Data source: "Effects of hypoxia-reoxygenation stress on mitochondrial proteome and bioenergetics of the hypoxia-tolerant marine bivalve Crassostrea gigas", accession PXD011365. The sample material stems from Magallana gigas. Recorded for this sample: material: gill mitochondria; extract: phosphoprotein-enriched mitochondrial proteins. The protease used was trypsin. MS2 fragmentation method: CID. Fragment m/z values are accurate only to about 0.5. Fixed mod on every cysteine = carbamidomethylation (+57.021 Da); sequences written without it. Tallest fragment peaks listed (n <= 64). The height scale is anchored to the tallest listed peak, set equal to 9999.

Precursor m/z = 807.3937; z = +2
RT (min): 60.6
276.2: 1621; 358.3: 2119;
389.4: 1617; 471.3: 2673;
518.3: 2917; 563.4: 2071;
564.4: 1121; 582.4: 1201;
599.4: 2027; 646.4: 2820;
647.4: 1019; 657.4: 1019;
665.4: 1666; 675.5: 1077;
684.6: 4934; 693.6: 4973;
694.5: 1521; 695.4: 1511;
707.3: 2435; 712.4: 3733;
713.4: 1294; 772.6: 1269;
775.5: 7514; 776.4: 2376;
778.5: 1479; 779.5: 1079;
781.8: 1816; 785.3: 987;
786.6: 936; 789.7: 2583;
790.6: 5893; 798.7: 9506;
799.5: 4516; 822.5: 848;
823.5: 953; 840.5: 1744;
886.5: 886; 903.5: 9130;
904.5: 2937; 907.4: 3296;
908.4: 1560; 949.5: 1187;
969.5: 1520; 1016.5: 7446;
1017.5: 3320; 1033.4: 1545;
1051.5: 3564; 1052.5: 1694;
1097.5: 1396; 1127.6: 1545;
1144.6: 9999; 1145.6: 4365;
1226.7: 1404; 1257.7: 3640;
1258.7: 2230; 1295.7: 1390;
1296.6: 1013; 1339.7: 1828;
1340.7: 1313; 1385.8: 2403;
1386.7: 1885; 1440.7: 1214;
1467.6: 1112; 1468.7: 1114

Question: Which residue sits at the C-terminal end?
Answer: K, that is, lysine.

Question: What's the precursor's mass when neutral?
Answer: A neutral mass of 1612.773 Da follows from (m/z − 1.00728) × 2.

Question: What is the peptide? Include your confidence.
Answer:
* YRDTEIEGSPFTAK [99%]

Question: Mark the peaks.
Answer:
m/z 798.7: precursor-H2O 2+
m/z 1051.5: b(9)
m/z 907.4: b(7)
m/z 518.3: b(4)-H2O
m/z 707.3: y(7)
m/z 563.4: y(5)
m/z 1052.5: b(9) M+1
m/z 665.4: b(5)
m/z 908.4: b(7) M+1
m/z 1033.4: b(9)-H2O
m/z 778.5: b(6)
m/z 1295.7: b(11)
m/z 949.5: y(9)
m/z 1468.7: b(13) M+1
m/z 1467.6: b(13)
m/z 1296.6: b(11) M+1

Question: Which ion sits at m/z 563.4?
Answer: That's y(5) at m/z 563.4, in other words the last 5 residues (PFTAK), charge 1+.

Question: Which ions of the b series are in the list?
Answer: b5, b6, b7, b9, b11 and b13.

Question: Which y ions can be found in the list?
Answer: y5, y7 and y9.

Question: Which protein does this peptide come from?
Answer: Calponin-homology (CH) domain-containing protein (A0A8W8IQJ7), residues 873 to 886; it is shared, with other genes numbering 1.